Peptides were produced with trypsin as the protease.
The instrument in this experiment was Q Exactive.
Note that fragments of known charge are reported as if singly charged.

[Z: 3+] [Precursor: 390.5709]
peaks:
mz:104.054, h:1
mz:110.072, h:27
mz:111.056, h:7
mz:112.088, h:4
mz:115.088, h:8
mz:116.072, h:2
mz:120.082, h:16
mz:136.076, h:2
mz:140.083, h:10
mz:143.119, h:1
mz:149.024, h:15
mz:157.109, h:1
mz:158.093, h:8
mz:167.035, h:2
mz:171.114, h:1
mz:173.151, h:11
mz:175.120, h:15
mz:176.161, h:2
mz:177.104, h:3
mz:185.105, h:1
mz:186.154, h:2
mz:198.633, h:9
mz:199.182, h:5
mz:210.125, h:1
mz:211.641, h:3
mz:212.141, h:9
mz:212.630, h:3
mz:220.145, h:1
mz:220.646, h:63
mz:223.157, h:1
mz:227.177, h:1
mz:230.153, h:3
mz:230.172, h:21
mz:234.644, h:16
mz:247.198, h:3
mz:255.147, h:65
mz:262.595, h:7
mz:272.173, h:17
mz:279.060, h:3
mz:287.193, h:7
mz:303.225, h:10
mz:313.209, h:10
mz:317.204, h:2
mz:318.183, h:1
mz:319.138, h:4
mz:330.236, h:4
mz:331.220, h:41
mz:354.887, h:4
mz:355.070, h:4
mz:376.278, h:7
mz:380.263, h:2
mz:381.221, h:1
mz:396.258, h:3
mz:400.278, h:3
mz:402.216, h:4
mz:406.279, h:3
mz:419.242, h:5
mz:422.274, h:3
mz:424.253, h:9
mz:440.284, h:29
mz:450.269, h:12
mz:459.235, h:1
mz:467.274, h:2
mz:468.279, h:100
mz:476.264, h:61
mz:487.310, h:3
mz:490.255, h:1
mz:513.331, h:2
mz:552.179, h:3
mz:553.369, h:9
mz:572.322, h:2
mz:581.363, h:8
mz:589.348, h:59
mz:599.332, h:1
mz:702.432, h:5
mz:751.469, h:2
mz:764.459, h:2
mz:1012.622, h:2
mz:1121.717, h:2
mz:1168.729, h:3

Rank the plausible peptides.
(tmt)-THILGFPR (confidence 0.99)

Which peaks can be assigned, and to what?
- 175.120: y1
- 272.173: y2
- 419.242: y3
- 210.125: y3++
- 476.264: y4
- 589.348: y5
- 702.432: y6
- 331.220: b1
- 468.279: b2
- 234.644: b2++
- 581.363: b3
- 751.469: b5
- 157.109: y1-H2O
- 158.093: y1-NH3
- 255.147: y2-NH3
- 402.216: y3-NH3
- 459.235: y4-NH3
- 572.322: y5-NH3
- 450.269: b2-H2O
- 303.225: a1
- 440.284: a2
- 553.369: a3
- 143.119: internal LG-CO
- 171.114: internal LG
- 199.182: internal IL-CO
- 227.177: internal IL
- 318.183: internal LGF
- 110.072: immonium H
- 112.088: immonium R-NH3
- 120.082: immonium F
- 230.172: cleaved tag

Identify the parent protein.
5-methyltetrahydropteroyltriglutamate--homocysteine methyltransferase (metE, Q0K0V6), residues 4 to 11.

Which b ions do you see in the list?
b1, b2, b3 and b5.

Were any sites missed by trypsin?
It has none.